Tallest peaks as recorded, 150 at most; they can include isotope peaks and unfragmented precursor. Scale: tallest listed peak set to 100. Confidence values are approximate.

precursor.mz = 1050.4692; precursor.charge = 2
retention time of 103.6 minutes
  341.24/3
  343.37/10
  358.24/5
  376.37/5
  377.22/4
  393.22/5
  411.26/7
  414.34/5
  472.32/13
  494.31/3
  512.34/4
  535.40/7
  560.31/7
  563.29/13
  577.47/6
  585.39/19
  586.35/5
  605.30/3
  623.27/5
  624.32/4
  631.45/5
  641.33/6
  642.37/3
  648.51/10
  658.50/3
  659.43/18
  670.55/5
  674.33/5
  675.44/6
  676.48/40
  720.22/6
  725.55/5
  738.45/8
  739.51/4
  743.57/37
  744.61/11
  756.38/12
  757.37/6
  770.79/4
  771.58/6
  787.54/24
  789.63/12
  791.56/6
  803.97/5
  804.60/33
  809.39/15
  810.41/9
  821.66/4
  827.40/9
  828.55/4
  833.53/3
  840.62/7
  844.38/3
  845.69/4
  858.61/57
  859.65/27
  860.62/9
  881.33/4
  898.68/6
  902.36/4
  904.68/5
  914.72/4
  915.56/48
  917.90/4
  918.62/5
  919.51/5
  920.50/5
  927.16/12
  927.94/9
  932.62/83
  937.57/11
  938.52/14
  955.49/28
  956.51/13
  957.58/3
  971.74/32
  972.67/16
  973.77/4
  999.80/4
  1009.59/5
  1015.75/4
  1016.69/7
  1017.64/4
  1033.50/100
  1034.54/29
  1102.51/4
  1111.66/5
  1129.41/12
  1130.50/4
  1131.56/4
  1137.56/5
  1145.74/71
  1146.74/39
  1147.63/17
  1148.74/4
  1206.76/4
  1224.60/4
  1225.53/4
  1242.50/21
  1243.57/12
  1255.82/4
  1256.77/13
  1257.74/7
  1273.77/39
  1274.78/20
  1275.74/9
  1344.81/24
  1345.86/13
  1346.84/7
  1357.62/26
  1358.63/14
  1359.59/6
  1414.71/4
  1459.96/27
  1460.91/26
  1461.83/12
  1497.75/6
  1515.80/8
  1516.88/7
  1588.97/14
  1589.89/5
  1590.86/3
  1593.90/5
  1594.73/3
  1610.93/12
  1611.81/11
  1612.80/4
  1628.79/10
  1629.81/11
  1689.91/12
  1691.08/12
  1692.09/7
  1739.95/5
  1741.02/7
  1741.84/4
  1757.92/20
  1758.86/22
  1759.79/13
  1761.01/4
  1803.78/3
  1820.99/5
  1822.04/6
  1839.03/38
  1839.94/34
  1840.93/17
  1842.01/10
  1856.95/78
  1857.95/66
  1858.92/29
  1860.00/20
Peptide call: C[Carbamidomethyl]SYTEDAQC[Propionamide]IDGTIEVPK
Certainty: 90%
Mods: carbamidomethylation on C1 and propionamide on C9; Formula: C87H138N22O34S2; Calculated monoisotopic mass: 2098.9187 Da; Mass error: +2.4 ppm; Bond coverage: 15 of 17; From protein: Beta-2-glycoprotein 1 (APOH, P02749); Protein positions: 307-324; Taxon: Homo sapiens; Neutral mass: 2098.924 Da; Order taken from the database: C1-S2, P17-K18
Peak annotations:
- 343.37: y3
- 393.22: b3-18
- 411.26: b3
- 472.32: y4
- 494.31: b4-18
- 512.34: b4
- 585.39: y5
- 586.35: y5 isotope
- 623.27: b5-18
- 641.33: b5
- 642.37: b5 isotope
- 725.55: y7-18
- 738.45: b6-18
- 739.51: b6-18 isotope
- 743.57: y7
- 744.61: y7 isotope
- 756.38: b6
- 757.37: b6 isotope
- 809.39: b7-18
- 810.41: b7-18 isotope
- 827.40: b7
- 828.55: b7 isotope
- 840.62: y8-18
- 858.61: y8
- 859.65: y8 isotope
- 927.16: y16^2+
- 937.57: b8-18
- 938.52: b8-17
- 955.49: b8
- 956.51: b8 isotope
- 971.74: y9
- 972.67: y9 isotope
- 1129.41: b9
- 1130.50: b9 isotope
- 1145.74: y10
- 1146.74: y10 isotope
- 1224.60: b10-18
- 1242.50: b10
- 1243.57: b10 isotope
- 1255.82: y11-18
- 1256.77: y11-17
- 1257.74: y11-17 isotope
- 1273.77: y11
- 1274.78: y11 isotope
- 1344.81: y12
- 1345.86: y12 isotope
- 1357.62: b11
- 1358.63: b11 isotope
- 1414.71: b12
- 1459.96: y13
- 1460.91: y13 isotope
- 1497.75: b13-18
- 1515.80: b13
- 1516.88: b13 isotope
- 1588.97: y14
- 1589.89: y14 isotope
- 1628.79: b14
- 1629.81: b14 isotope
- 1689.91: y15
- 1691.08: y15 isotope
- 1757.92: b15
- 1758.86: b15 isotope
- 1856.95: b16
- 1857.95: b16 isotope

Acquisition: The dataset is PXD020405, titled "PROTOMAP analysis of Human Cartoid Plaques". This one is from Homo sapiens. The sample: material: carotid atherosclerotic plaque tissue; clinical group: carotid atherosclerosis; method: SDS-PAGE in-gel tryptic digest, label-free LC-MS/MS; fraction: gel band 10. Protease for the digest: trypsin. Fragmented by CID. Fragment tolerance: 0.5 m/z.